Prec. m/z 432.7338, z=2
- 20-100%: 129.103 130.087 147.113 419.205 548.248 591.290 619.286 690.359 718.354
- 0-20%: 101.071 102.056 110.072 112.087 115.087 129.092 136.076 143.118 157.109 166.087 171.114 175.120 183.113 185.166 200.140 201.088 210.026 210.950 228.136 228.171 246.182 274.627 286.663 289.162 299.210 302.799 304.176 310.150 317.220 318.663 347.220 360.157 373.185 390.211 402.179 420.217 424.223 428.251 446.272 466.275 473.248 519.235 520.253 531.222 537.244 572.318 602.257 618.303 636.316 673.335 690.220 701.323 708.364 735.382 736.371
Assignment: RFDEAVK
Conf.: very strong, 99%
Chemical formula: C38H61N11O12
Calculated mass: 863.4501 Da
From protein: ATP-dependent 6-phosphofructokinase, platelet type (Pfkp, P47860)
Protein positions: 375-381
Protein's organism: Rattus norvegicus
Observed mass: 863.453 Da
Order taken from the database: none
Fragment assignments: [(147.11, "y1 +K"), (246.18, "y2 +V"), (317.22, "y3 +A"), (708.36, "y6 +FDE"), (304.18, "b2 +RF"), (419.21, "b3 +D"), (548.25, "b4 +E"), (274.63, "b4 2+"), (619.29, "b5 +A"), (310.15, "b5 2+"), (718.35, "b6 +V"), (129.10, "y1-H2O"), (130.09, "y1-NH3"), (228.17, "y2-H2O"), (299.21, "y3-H2O"), (428.25, "y4-H2O"), (402.18, "b3-NH3"), (531.22, "b4-NH3"), (602.26, "b5-NH3"), (701.32, "b6-NH3"), (520.25, "a4"), (591.29, "a5"), (690.36, "a6"), (424.22, "precursor-NH3 2+"), (143.12, "int AV-CO"), (171.11, "int AV"), (201.09, "int EA"), (102.06, "imm. E"), (112.09, "imm. R-NH3")]

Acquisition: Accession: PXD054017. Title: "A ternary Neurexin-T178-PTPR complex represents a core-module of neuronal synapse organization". The study covers Mus musculus and Rattus norvegicus. Multi-epitope affinity purifications with many antibodies against synaptic proteins, using solubilized mouse brain membranes, were analysed by label-free MS to map trans-synaptic protein networks; IgG and target-knockout APs serve as negative controls. Knockdown of the tetraspanin T178B in cultured neurons tested its role in the Neurexin-T178-PTPR core module. Digestion of the proteins employed trypsin. Peptide fragmentation: HCD.